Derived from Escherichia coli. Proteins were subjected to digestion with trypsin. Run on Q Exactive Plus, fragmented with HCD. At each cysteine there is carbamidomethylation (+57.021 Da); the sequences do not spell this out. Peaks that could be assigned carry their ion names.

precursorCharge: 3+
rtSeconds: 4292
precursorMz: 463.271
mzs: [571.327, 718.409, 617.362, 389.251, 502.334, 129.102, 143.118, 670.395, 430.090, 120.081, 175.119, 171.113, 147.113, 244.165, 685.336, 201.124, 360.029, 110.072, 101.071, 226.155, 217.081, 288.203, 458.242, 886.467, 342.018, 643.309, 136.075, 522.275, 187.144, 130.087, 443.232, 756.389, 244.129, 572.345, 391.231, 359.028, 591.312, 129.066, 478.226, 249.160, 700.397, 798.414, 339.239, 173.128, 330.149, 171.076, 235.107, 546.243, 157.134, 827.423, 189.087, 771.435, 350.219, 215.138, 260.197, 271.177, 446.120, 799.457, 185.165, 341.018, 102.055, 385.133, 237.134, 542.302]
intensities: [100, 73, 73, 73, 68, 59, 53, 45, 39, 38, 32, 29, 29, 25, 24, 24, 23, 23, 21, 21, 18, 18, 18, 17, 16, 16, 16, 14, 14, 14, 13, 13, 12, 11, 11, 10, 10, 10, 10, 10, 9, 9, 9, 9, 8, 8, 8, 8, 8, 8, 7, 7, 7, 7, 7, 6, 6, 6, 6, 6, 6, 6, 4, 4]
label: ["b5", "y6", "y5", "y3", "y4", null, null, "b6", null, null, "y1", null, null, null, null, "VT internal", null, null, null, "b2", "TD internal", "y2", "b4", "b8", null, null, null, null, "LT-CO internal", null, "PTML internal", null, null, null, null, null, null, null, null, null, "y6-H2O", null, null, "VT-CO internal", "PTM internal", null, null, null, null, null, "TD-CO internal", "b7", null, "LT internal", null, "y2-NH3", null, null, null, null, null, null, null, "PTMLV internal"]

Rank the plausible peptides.
KPTMLVTDLTLR (confidence 99%)

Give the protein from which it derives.
Catalase-peroxidase 1 (katG1, Q7A978), residues 370 to 381.

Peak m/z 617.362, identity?
Ion: y5. m/z: 617.362. Corresponds to the last 5 residues (DLTLR), charge 1+.